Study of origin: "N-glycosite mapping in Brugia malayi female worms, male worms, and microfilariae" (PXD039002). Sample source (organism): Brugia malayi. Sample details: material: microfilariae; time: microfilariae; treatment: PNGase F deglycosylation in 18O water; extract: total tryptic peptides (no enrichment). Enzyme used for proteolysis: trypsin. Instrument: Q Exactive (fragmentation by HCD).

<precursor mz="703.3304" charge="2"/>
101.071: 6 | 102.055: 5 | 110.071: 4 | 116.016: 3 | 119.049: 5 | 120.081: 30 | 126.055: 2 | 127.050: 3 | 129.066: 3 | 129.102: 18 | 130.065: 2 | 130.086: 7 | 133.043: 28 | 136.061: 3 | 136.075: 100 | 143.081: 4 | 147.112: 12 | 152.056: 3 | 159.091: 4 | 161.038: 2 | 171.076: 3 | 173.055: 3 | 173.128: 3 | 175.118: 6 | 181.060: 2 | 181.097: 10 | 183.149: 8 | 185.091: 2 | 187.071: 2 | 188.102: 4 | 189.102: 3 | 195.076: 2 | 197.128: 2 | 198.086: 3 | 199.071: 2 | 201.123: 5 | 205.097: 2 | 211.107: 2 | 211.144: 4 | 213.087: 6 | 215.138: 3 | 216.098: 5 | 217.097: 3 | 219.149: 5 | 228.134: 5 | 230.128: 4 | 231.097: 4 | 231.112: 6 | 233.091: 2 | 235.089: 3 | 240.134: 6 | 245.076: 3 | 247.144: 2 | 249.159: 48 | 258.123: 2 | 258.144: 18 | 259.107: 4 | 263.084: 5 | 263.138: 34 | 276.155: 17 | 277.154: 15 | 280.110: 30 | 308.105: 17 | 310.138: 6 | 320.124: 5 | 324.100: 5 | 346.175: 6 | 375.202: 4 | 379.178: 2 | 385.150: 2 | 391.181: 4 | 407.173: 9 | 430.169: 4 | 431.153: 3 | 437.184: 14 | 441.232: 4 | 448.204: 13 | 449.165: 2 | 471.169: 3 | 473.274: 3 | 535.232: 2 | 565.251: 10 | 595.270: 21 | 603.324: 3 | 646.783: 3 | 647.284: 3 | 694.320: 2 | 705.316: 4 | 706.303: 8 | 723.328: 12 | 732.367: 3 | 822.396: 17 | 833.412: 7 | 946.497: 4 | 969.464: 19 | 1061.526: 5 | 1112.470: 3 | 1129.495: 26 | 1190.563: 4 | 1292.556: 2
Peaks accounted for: {"y1 +K": 147.112, "y2 +E": 276.155, "y3 +D": 391.181, "y4 +G": 448.204, "y5 +F": 595.270, "y6 +Q": 723.328, "y7 +V": 822.396, "y8 +F": 969.464, "y9 +C[+57.0215]": 1129.495, "y9++": 565.251, "y10 +Y": 1292.556, "y10++": 646.783, "b2 +LY": 277.154, "b3 +C[+57.0215]": 437.184, "y1-H2O": 129.102, "y1-NH3": 130.086, "y2-H2O": 258.144, "y6-H2O": 705.316, "y6-NH3": 706.303, "a2": 249.159, "precursor-H2O++": 694.320, "int. GD": 173.055, "int. FG": 205.097, "int. FV-CO": 219.149, "int. VQ": 228.134, "int. DE": 245.076, "int. FV": 247.144, "int. C[+57.0215]F-CO": 280.110, "int. C[+57.0215]F": 308.105, "int. FGD": 320.124, "int. YC[+57.0215]": 324.100, "int. FVQ": 375.202, "int. C[+57.0215]FV": 407.173, "int. FGDE": 449.165, "int. YC[+57.0215]F": 471.169, "int. C[+57.0215]FVQ": 535.232, "immonium Q": 101.071, "immonium E": 102.055, "immonium F": 120.081, "immonium C(cam)": 133.043, "immonium Y": 136.075, "y10++ isotope": 647.284}
Sequence: LYC[+57.0215]FVQFGDEK
ID confidence: 0.90
Not ruled out: none found
PTMs: carbamidomethylation on C3 | Mass error: +5.6 ppm | Bond coverage: 10 of 10